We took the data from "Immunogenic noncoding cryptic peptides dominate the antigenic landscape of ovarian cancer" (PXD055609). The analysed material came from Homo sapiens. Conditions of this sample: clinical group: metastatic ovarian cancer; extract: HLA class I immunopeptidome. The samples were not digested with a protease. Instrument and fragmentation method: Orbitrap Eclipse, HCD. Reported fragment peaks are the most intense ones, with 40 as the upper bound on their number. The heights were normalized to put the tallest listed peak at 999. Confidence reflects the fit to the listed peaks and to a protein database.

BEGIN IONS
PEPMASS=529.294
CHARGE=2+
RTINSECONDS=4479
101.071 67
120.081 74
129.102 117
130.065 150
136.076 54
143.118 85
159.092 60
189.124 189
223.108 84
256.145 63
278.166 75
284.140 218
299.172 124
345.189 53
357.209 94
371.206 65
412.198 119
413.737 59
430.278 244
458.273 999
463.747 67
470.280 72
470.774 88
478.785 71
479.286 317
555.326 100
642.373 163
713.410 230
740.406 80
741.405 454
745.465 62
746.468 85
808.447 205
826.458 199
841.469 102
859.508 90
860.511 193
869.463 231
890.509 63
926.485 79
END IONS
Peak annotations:
189.124  y2
345.189  b3
458.273  b4
555.326  b5
278.166  b5++
741.405  b6
371.206  b6++
869.463  b7
926.485  b8
463.747  b8++
299.172  y3-H2O
430.278  a4
713.410  a6
841.469  a7
256.145  int(PW-CO)
284.140  int(PW)
412.198  int(PWQ)
101.071  immonium Q
159.092  immonium W
Interpretation: RTSLPWQGL
ID confidence: 0.99
PTMs: none; Backbone bonds with an ion: 6 of 8